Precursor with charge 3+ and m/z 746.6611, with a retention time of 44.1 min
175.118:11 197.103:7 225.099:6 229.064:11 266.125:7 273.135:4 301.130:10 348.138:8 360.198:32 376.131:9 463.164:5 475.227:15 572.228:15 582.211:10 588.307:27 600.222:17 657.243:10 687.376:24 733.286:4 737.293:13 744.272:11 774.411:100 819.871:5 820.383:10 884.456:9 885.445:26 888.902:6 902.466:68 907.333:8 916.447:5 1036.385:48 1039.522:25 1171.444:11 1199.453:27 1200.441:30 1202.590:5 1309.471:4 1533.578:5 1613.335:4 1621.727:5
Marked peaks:
y1+: 175.118
internal-SH-CO: 197.103
internal-SH: 225.099
b2+: 229.064
internal-HQ: 266.125
internal-YH-CO: 273.135
internal-YH: 301.130
a3+: 348.138
y3+: 360.198
b3+: 376.131
b4+: 463.164
y4+: 475.227
a5+: 572.228
b5-H2O+: 582.211
y5+: 588.307
b5+: 600.222
b6+: 657.243
y6+: 687.376
b7+: 744.272
y7+: 774.411
y14++: 819.871
y8-H2O+: 884.456
y8-NH3+: 885.445
y8+: 902.466
b8+: 907.333
b9+: 1036.385
y9+: 1039.522
a10+: 1171.444
b10+: 1199.453
y10+: 1202.590
b13-H2O+: 1533.578
y14-NH3+: 1621.727
Hits:
1. MN[Ammonia-loss]FSHGSYEYHQSVIDNAR, probability 65%

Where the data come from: The analysed material came from Sordaria macrospora. Conditions of this sample: strain: R19027 (wild type); genotype: wild type; genome: PRJNA391581; material: mycelium; time: 7 days; medium: BMM liquid medium; method: trypsin digestion, pH 8. Peptides were produced with trypsin as the protease.